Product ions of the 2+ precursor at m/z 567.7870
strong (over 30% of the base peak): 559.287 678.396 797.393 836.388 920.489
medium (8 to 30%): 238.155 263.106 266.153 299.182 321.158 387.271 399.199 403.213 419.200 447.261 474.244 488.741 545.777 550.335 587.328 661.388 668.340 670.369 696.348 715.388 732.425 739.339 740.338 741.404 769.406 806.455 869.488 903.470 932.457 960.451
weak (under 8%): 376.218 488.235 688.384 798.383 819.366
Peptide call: AARPGDAGTYR
Probability: 99%
Lower-ranked matches: none close
PTMs: none; Chemical formula: C47H75N17O16; Precursor mass error: +1.5 ppm; Share of listed intensity explained: 34%; Cleavages seen: 5 of 10; Neutral mass: 1133.559 Da; Termini: one end was not made by the enzyme
Annotated peaks:
299.182,b3
321.158,y2-NH3
399.199,b9++
488.235,y9-NH3++
696.348,b8
739.339,y7
797.393,b9
819.366,y8-NH3
836.388,y8
932.457,a10
960.451,b10

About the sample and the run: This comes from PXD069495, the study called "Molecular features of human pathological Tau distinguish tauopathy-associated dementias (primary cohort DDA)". Sampled organism(s): Homo sapiens. Recorded for this sample: material: cerebral cortex; clinical group: chronic traumatic encephalopathy; extract: sarkosyl-insoluble fraction. Enzyme: trypsin. The instrument used was timsTOF Pro.